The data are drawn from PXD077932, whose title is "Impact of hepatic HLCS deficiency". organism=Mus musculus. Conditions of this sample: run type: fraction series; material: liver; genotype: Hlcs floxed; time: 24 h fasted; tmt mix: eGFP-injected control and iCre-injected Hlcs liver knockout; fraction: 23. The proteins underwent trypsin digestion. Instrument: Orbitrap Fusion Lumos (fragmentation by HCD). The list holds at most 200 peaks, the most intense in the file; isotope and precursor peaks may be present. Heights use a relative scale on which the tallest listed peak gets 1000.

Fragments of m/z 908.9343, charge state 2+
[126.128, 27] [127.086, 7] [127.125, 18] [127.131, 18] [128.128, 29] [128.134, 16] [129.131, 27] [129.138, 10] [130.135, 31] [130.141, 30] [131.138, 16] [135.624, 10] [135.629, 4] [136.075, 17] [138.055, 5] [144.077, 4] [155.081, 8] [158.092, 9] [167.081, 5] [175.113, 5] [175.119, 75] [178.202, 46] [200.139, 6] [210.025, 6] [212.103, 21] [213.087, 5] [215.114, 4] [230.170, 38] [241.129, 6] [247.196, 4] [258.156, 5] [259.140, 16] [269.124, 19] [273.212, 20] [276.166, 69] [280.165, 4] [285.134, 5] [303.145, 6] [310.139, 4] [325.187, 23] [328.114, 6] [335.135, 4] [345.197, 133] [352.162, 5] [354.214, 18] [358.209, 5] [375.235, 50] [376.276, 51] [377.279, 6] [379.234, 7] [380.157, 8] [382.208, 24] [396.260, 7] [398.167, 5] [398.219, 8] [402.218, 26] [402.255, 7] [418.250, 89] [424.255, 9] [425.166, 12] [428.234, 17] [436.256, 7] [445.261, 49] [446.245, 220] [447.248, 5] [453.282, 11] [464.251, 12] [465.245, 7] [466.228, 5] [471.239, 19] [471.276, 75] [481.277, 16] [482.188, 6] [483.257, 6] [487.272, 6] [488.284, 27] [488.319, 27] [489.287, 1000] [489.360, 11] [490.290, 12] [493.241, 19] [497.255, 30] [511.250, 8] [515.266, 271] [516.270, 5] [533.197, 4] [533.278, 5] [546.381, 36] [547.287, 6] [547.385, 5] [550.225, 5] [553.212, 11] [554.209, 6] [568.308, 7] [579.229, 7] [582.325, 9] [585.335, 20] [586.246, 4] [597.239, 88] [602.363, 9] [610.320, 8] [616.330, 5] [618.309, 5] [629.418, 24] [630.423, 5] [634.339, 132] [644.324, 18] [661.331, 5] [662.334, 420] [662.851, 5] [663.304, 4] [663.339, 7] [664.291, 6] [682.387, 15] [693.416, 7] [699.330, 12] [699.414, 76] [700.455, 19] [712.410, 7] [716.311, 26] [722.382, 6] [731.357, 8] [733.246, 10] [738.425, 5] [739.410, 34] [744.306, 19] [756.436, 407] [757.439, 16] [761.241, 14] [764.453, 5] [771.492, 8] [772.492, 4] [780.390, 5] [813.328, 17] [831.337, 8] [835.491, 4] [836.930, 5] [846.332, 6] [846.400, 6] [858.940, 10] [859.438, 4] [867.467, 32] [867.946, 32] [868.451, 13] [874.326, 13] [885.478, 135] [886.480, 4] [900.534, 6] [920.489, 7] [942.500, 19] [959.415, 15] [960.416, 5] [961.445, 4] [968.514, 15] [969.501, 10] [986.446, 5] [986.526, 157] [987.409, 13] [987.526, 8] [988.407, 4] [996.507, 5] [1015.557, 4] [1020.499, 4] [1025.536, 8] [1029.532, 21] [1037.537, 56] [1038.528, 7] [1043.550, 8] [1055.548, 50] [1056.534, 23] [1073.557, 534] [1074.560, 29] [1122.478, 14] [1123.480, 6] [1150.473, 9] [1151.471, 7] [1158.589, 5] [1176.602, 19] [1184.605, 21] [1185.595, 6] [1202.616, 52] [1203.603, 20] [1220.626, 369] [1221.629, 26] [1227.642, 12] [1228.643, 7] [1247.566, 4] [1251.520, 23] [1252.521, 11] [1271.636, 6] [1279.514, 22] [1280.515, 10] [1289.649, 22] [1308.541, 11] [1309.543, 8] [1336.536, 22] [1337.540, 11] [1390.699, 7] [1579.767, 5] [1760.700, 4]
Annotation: 175.119 (y(1) +R); 276.166 (y(2) +T); 375.235 (y(3) +V); 488.319 (y(4) +L); 602.363 (y(5) +N); 699.414 (y(6) +P); 756.436 (y(7) +G); 885.478 (y(8) +E); 986.526 (y(9) +T); 1073.557 (y(10) +S); 1220.626 (y(11) +F); 345.197 (b(1) +(tmt)-D); 446.245 (b(2) +T); 597.239 (b(3) +C(triox)); 744.306 (b(4) +F); 831.337 (b(5) +S); 158.092 (y(1)-NH3); 258.156 (y(2)-H2O); 259.140 (y(2)-NH3); 358.209 (y(3)-NH3); 585.335 (y(5)-NH3); 682.387 (y(6)-NH3); 738.425 (y(7)-H2O); 739.410 (y(7)-NH3); 867.467 (y(8)-H2O); 968.514 (y(9)-H2O); 969.501 (y(9)-NH3); 1055.548 (y(10)-H2O); 1056.534 (y(10)-NH3); 1202.616 (y(11)-H2O); 1203.603 (y(11)-NH3); 428.234 (b(2)-H2O); 579.229 (b(3)-H2O); 813.328 (b(5)-H2O); 418.250 (a(2)); 716.311 (a(4)); 127.086 (int(GP-CO)); 155.081 (int(GP)); 212.103 (int(PN)); 269.124 (int(GPN)); 325.187 (int(PNL)); 382.208 (int(GPNL)); 398.167 (int(EGPN)); 424.255 (int(PNLV)); 230.170 (tag ion); 126.128 (tag reporter); 127.125 (tag reporter); 127.131 (tag reporter); 128.128 (tag reporter); 128.134 (tag reporter); 129.131 (tag reporter); 129.138 (tag reporter); 130.135 (tag reporter); 130.141 (tag reporter); 131.138 (tag reporter); 447.248 (b(2) isotope); 757.439 (y(7) isotope); 886.480 (y(8) isotope); 987.526 (y(9) isotope); 1074.560 (y(10) isotope); 1221.629 (y(11) isotope)
Likeliest peptide: (tmt)-DTC(triox)FSTEGPNLVTR [fairly high, 90%]
Molecular formula: C72[13C]4H122N19[15N]O29S
Precursor mass error: +1.6 ppm
Intensity explained: 50%
Bond coverage: 13 of 13
Measured neutral mass: 1815.854 Da
Order not fixed by the main ion series: none